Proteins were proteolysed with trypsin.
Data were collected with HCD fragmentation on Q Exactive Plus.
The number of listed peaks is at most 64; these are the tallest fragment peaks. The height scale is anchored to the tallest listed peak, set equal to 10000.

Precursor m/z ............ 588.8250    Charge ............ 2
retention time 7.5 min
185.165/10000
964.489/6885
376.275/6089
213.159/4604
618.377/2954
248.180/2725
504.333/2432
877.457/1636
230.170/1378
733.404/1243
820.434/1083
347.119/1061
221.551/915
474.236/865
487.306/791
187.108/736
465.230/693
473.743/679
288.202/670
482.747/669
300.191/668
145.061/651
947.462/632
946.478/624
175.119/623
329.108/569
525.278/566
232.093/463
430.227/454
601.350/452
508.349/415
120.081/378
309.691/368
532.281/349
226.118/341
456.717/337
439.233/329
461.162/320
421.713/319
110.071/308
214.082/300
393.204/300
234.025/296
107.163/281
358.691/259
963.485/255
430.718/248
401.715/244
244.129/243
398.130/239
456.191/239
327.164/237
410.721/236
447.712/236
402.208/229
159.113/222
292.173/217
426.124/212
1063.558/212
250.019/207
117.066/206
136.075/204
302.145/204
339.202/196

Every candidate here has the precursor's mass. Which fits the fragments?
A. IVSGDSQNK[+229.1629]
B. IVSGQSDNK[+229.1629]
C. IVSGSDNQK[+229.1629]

The answer is C.

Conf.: 0.99
Assigned peaks: 376.275 (y1+), 504.333 (y2+), 618.377 (y3+), 733.404 (y4+), 820.434 (y5+), 410.721 (y5++), 877.457 (y6+), 439.233 (y6++), 964.489 (y7+), 482.747 (y7++), 1063.558 (y8+), 532.281 (y8++), 213.159 (b2+), 300.191 (b3+), 487.306 (y2-NH3+), 601.350 (y3-NH3+), 358.691 (y4-NH3++), 401.715 (y5-H2O++), 402.208 (y5-NH3++), 430.227 (y6-H2O++), 430.718 (y6-NH3++), 946.478 (y7-H2O+), 947.462 (y7-NH3+), 473.743 (y7-H2O++), 474.236 (y7-NH3++), 339.202 (b4-H2O+), 185.165 (a2+), 117.066 (int SG-CO), 145.061 (int SG), 159.113 (int VS-CO), 187.108 (int VS), 214.082 (int SGS-H2O), 226.118 (int VSG-H2O), 232.093 (int SGS), 244.129 (int VSG), 347.119 (int SGSD), 230.170 (whole tag)